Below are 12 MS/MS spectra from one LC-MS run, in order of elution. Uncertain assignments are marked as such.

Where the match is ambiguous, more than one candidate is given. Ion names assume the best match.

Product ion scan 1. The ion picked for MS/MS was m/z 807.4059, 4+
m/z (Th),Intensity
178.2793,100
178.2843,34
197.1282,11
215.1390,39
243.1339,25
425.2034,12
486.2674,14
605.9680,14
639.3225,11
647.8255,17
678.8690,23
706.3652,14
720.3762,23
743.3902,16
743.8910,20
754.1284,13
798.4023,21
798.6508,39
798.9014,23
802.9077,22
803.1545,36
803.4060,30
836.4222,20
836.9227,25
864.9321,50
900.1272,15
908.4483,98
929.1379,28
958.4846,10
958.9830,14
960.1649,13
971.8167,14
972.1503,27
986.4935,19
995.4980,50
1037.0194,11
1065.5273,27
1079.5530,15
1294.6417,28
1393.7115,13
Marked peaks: 486.2674: y5; 678.8690: y14(2+); 743.3902: y15(2+) +E; 836.4222: y17(2+) +GE; 864.9321: y18(2+) +G; 908.4483: y19(2+) +S; 605.9680: y19(3+); 986.4935: y21(2+) +GV; 1037.0194: y22(2+) +T; 1065.5273: y23(2+) +G; 971.8167: y30(3+); 995.4980: y31(3+) +A; 243.1339: b2 +EL; 706.3652: b14(2+); 798.9014: y16-H2O(2+); 425.2034: b4-H2O; 1079.5530: b10-H2O; 1294.6417: b13-H2O; 647.8255: b13-H2O(2+); 1393.7115: b14-H2O; 215.1390: a2; 802.9077: precursor-H2O(4+); 803.1545: precursor-NH3(4+); 743.8910: y15(2+) M+1; 803.4060: precursor-NH3(4+) M+1; 836.9227: y17(2+) M+1; 972.1503: y30(3+) M+1
Match: ELAESGIHFIGTGVSGGEEGALKGPSIM[Oxidation]PGGQK
Confidence in the match: fairly high, 90%

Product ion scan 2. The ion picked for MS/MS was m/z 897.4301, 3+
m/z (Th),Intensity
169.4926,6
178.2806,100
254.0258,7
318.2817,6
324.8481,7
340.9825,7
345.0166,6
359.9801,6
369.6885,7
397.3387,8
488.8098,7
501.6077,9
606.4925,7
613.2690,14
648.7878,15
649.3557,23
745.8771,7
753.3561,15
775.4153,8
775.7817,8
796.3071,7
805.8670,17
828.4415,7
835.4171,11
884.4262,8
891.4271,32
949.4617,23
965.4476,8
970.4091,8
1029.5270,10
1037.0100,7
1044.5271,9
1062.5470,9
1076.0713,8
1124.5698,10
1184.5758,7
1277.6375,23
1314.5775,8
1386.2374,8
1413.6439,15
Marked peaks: 649.3557: y5; 835.4171: y7 +AD; 949.4617: y8 +N; 1062.5470: y9 +L; 1277.6375: y12 +GTG; 753.3561: b6; 1314.5775: b12; 1413.6439: b13 +V; 1044.5271: y9-H2O; 613.2690: b11-H2O(2+); 648.7878: b12-H2O(2+); 805.8670: b16-H2O(2+); 891.4271: precursor-H2O(3+)
Match: [Gln->pyro-Glu]-QHLYEVNM[Oxidation]GATAVGTGLNADPEYIK
Confidence in the match: fairly high, 90%

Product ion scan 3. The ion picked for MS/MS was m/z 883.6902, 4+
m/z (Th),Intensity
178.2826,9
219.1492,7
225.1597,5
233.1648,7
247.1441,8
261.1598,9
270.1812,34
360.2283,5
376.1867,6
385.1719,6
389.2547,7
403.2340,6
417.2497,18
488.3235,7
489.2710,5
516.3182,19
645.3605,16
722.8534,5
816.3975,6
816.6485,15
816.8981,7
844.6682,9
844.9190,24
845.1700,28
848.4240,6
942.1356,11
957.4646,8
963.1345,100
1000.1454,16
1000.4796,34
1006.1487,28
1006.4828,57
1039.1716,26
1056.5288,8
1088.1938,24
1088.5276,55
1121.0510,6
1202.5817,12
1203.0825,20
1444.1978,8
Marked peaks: 848.4240: y15(2+); 1056.5288: y19(2+); 1121.0510: y20(2+) +E; 1202.5817: y21(2+) +Y; 1006.1487: y27(3+); 1039.1716: y28(3+) +V; 1088.1938: y29(3+) +F; 816.3975: y29(4+); 844.6682: y30(4+) +I; 270.1812: b3 +GVI; 417.2497: b4 +F; 516.3182: b5 +V; 645.3605: b6 +E; 389.2547: a4; 488.3235: a5; 219.1492: internal FV-CO; 233.1648: internal IF-CO; 247.1441: internal FV; 261.1598: internal IF; 360.2283: internal VIF; 376.1867: internal FVE; 385.1719: internal EPGT; 489.2710: internal IFVE; 816.6485: y29(4+) M+1; 816.8981: y29(4+) M+2; 844.9190: y30(4+) M+1; 845.1700: y30(4+) M+2; 1006.4828: y27(3+) M+1; 1088.5276: y29(3+) M+1; 1203.0825: y21(2+) M+1
Match: GVIFVEPGTEVYEGM[Oxidation]IVGEHNRDNDLVVNVSK
Confidence in the match: fairly high, 90%

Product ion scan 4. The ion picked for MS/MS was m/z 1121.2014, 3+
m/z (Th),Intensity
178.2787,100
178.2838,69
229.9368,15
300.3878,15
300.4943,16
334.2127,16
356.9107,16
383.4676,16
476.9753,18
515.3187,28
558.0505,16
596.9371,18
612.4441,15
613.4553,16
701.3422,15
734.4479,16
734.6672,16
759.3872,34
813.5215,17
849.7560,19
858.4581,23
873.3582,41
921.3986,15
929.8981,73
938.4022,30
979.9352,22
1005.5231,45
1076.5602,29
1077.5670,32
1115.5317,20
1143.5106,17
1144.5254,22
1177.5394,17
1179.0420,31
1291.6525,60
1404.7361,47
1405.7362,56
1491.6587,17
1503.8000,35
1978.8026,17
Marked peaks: 515.3187: y5; 759.3872: y7 +DE; 858.4581: y8 +V; 1005.5231: y9 +F; 1076.5602: y10 +A; 1291.6525: y12 +SQ; 1404.7361: y13 +I; 1503.8000: y14 +V; 873.3582: b16(2+); 929.8981: b17(2+) +L; 1179.0420: b22(2+); 921.3986: b17-NH3(2+); 1115.5317: precursor-NH3(3+); 1077.5670: y10 M+1; 1405.7362: y13 M+1
Match: SAIANAEHNYEMDANNLVISQAFVDEGPTLK
Confidence in the match: fairly high, 90%

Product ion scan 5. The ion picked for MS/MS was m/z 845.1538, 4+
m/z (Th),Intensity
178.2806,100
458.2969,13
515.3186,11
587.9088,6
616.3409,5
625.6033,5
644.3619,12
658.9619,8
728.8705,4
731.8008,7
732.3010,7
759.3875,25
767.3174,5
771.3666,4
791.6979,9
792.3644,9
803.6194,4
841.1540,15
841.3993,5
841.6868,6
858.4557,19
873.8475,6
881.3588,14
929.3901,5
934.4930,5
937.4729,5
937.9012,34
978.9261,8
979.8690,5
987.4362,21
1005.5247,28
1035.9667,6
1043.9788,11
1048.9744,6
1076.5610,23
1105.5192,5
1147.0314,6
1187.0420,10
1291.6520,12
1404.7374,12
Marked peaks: 458.2969: y4; 515.3186: y5 +G; 644.3619: y6 +E; 759.3875: y7 +D; 858.4557: y8 +V; 1005.5247: y9 +F; 1076.5610: y10 +A; 1291.6520: y12 +SQ; 1404.7374: y13 +I; 731.8008: b13(2+); 767.3174: b14(2+) +A; 881.3588: b16(2+) +NN; 937.9012: b17(2+) +L; 987.4362: b18(2+) +V; 1043.9788: b19(2+) +I; 1187.0420: b22(2+) +SQA; 929.3901: b17-NH3(2+); 978.9261: b18-NH3(2+); 732.3010: b13(2+) M+1
Match: SAIANAEHNYEM[Oxidation]DANNLVISQAFVDEGPTLK
Confidence in the match: fairly high, 90%

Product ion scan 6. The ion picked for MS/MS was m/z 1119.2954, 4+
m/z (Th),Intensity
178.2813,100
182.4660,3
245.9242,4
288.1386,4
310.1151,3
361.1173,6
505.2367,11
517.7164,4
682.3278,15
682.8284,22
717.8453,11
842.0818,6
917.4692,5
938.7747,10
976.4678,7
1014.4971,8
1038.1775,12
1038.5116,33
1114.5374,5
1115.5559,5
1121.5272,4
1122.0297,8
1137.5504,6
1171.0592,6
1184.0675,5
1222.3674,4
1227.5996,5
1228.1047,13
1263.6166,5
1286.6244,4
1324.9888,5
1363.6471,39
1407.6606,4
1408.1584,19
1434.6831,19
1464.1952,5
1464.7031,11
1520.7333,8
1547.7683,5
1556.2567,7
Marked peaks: 505.2367: y5; 917.4692: y9; 1137.5504: y11 +GY; 1363.6471: y13 +PE; 682.3278: y13(2+); 1434.6831: y14 +A; 717.8453: y14(2+); 1547.7683: y15 +I; 1121.5272: b19(2+); 1171.0592: b20(2+) +V; 1227.5996: b21(2+) +L; 1407.6606: b24(2+) +C[+71.0371]AD; 938.7747: b24(3+); 1464.1952: b25(2+) +L; 976.4678: b25(3+); 1520.7333: b26(2+) +I; 1556.2567: b27(2+) +A; 361.1173: internal C[+71.0371]AD; 682.8284: y13(2+) M+1; 1122.0297: b19(2+) M+1; 1228.1047: b21(2+) M+1; 1464.7031: b25(2+) M+1
Match: YPTSLKPFYM[+15.9949]QPASDREDVVLC[+71.0371]ADLIAPEGYGEIIGGSER
Confidence in the match: fairly high, 90%

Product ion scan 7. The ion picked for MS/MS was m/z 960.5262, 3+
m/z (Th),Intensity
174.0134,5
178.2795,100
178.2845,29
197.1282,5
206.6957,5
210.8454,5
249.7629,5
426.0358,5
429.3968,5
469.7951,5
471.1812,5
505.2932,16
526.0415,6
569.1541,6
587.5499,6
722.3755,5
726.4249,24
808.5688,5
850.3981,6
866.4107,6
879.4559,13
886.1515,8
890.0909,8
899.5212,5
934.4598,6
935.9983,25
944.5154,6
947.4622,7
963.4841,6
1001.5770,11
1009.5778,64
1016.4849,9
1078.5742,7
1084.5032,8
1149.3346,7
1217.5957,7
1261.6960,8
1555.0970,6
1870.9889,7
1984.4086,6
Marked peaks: 726.4249: y7; 1009.5778: y10 +PSV; 505.2932: y10(2+); 1001.5770: b9; 879.4559: b16(2+); 1870.9889: b17 +L; 935.9983: b17(2+)
Match: AIPDHIQIIIVGDEDQLPSVGPGQVLR
Confidence in the match: low, 60%

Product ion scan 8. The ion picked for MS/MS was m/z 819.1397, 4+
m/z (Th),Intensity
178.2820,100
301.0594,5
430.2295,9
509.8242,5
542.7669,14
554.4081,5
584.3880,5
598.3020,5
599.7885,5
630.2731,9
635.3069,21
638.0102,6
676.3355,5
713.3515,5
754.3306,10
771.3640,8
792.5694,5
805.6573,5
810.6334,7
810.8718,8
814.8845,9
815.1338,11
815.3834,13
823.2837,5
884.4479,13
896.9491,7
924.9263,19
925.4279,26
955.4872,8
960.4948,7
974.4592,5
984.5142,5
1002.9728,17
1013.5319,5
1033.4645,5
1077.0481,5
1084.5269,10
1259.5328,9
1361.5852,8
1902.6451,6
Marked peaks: 430.2295: y4; 1259.5328: y11; 630.2731: y11(2+); 754.3306: y13(2+) +FT; 810.8718: y14(2+) +L; 924.9263: y16(2+) +DI; 974.4592: y17(2+) +V; 1002.9728: y18(2+) +G; 771.3640: b7; 884.4479: b8 +L; 955.4872: b9 +A; 1084.5269: b10 +E; 542.7669: b10(2+); 599.7885: b11(2+) +N; 635.3069: b12(2+) +A; 713.3515: b14(2+) +GV; 814.8845: precursor-NH3(4+); 815.1338: precursor-NH3(4+) M+1; 815.3834: precursor-NH3(4+) M+2; 925.4279: y16(2+) M+1
Match: DIERDAALAENAGVDILFTPDAHDMYPGEK
Confidence in the match: fairly high, 90%

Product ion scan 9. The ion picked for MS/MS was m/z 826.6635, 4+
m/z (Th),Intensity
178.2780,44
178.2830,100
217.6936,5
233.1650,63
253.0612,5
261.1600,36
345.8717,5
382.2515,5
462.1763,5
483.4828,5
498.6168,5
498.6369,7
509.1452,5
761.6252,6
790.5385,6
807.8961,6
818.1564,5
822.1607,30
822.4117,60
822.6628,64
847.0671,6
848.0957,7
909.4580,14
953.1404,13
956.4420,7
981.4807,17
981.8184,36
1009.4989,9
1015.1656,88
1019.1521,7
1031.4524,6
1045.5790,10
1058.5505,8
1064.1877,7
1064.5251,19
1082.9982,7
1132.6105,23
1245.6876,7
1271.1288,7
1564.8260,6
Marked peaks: 1045.5790: y9; 1132.6105: y10 +S; 1245.6876: y11 +I; 1058.5505: y18(2+); 909.4580: y24(3+); 981.4807: y26(3+) +SE; 1015.1656: y27(3+) +T; 761.6252: y27(4+); 1064.1877: y28(3+) +F; 261.1600: b2 +LF; 233.1650: a2; 822.1607: precursor-H2O(4+); 822.4117: precursor-NH3(4+); 822.6628: precursor-NH3(4+) M+1; 981.8184: y26(3+) M+1; 1064.5251: y28(3+) M+1
Match: LFTSESVTEGHPDKIC[+71.0371]DQISDSILDEILK
Confidence in the match: fairly high, 90%

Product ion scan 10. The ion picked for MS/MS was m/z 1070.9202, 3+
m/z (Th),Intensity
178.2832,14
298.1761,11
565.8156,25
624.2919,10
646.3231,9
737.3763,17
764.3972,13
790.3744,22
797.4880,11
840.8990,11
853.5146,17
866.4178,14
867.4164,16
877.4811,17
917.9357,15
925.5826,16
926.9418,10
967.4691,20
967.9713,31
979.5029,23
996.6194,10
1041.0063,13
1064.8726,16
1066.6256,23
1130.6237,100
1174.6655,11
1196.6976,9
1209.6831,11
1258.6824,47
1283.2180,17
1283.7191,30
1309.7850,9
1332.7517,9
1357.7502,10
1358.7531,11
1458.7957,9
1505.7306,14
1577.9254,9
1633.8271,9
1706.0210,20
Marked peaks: 925.5826: y8; 996.6194: y9 +A; 1196.6976: y11 +EA; 1309.7850: y12 +I; 1706.0210: y16; 853.5146: y16(2+); 1209.6831: y23(2+); 1283.2180: y24(2+) +F; 1332.7517: y25(2+) +V; 646.3231: b6; 1505.7306: b14; 1283.7191: y24(2+) M+1
Match: IGM[Oxidation]TQVFAENGDLIPVTVIEAAPNVVLQKK
Confidence in the match: fairly high, 90%
Likely co-fragmented peptide: HMNQILEIDEENLTATVQPGVITLDM[Oxidation]IR [z=3] - 624.2919: b5; 737.3763: b6; 764.3972: y6; 866.4178: b7; 877.4811: y7; 979.5029: b8; 1130.6237: y10; 1258.6824: y11; 1357.7502: y12; 1458.7957: y13

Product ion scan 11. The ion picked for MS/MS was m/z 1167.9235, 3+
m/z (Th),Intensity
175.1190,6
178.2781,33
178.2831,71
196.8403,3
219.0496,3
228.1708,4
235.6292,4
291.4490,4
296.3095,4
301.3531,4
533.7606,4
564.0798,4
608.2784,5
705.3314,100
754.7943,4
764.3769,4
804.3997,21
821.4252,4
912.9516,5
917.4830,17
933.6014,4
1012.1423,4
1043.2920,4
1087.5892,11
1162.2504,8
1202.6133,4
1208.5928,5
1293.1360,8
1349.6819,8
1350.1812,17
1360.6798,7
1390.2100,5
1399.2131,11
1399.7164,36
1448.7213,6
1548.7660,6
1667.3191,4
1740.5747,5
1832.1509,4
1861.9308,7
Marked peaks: 175.1190: y1 +R; 608.2784: y6; 705.3314: y7 +P; 804.3997: y8 +V; 917.4830: y9 +I; 1087.5892: y11 +GI; 1202.6133: y12 +D; 1360.6798: y14 +GT; 1548.7660: y16 +TS; 1861.9308: y19 +AEL; 228.1708: b2 +VK; 764.3769: b13(2+); 1293.1360: b24(2+); 1349.6819: b25(2+) +I; 1399.2131: b26(2+) +V; 1208.5928: y24-NH3(2+); 1390.2100: b26-H2O(2+); 1162.2504: precursor-NH3(3+); 1350.1812: b25(2+) M+1
Match: VKWINAEEVTENNIAELTSGTDGIIVPGGFGDR
Confidence in the match: fairly high, 90%

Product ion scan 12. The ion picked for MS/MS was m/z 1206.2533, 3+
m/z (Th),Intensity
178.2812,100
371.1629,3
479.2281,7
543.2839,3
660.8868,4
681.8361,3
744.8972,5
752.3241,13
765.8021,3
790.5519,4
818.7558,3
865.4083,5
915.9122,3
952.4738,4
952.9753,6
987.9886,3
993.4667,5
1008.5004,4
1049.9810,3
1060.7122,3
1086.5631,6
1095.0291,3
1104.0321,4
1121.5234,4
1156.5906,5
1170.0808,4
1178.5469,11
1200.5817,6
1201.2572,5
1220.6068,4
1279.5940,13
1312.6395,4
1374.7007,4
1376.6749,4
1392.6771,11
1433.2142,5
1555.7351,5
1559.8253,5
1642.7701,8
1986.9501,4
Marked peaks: 479.2281: y5; 752.3241: y8 +SAD; 865.4083: y9 +I; 993.4667: y10 +Q; 1121.5234: y11 +Q; 1178.5469: y12 +G; 1279.5940: y13 +T; 1392.6771: y14 +I; 1555.7351: y15 +Y; 1642.7701: y16 +S; 543.2839: b11(2+); 1156.5906: b12 +A; 1374.7007: b14 +AF; 952.4738: b19(2+); 987.9886: b20(2+) +A; 1312.6395: b26(2+); 1376.6749: b27(2+) +Q; 1433.2142: b28(2+) +I; 1104.0321: b22-H2O(2+); 1200.5817: precursor-NH3(3+); 952.9753: b19(2+) M+1
Match: RVGSAEETAALAAFLASEEASYITGQQISADGGSMK
Confidence in the match: fairly high, 90%

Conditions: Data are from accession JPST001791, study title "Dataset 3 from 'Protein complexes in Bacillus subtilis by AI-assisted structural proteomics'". In terms of species, the sample is from Bacillus subtilis subsp. subtilis str. 168. Sample details: strain: 168; material: cells, soluble proteome; treatment: in-cell crosslinking with DSSO; extract: crosslinked peptides enriched by cation exchange and size exclusion chromatography. The protease here was trypsin. Recorded on Orbitrap Fusion Lumos.